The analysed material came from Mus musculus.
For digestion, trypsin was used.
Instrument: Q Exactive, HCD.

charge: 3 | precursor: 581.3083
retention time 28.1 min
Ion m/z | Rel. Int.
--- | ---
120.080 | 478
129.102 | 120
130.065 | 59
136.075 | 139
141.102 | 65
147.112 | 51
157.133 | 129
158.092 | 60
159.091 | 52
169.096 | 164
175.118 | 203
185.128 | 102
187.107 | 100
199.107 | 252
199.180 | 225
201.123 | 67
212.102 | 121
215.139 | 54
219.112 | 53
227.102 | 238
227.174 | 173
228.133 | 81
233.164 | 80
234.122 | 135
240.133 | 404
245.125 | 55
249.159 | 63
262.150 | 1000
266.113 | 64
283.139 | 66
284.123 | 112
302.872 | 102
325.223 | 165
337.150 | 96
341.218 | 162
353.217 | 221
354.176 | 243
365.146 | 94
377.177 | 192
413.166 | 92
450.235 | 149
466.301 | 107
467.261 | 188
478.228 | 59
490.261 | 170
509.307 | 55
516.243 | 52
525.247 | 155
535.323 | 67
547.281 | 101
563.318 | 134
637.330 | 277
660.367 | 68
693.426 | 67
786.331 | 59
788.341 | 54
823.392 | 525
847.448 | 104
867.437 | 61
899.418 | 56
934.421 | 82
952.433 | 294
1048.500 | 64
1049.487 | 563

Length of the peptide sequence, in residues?
A total of 16 residues.

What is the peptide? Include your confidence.
ILNPAAIPEGQ(+0.98)FIDSR
P(correct): 0.95
Close rivals: none

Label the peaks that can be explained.
120.080: Imm-F, 141.102: internal-PA-CO, 157.133: internal-AI-CO, 158.092: y1-NH3, 169.096: internal-PA, 175.118: y1, 185.128: internal-AI, 199.107: internal-PE-CO, 199.180: a2, 212.102: internal-NP, 227.102: internal-PE, 227.174: b2, 228.133: internal-LN, 240.133: internal-PAA, 245.125: y2-NH3, 262.150: y2, 266.113: internal-PEG-H2O, 283.139: internal-NPA, 284.123: internal-PEG, 341.218: b3, 353.217: internal-PAAI, 354.176: internal-NPAA, 377.177: y3, 413.166: internal-PEGQ(+0.98), 490.261: y4, 509.307: b5, 516.243: y9-H2O(2+), 525.247: y9(2+), 563.318: b6-NH3, 637.330: y5, 693.426: b7, 823.392: y7, 934.421: y8-H2O, 952.433: y8, 1049.487: y9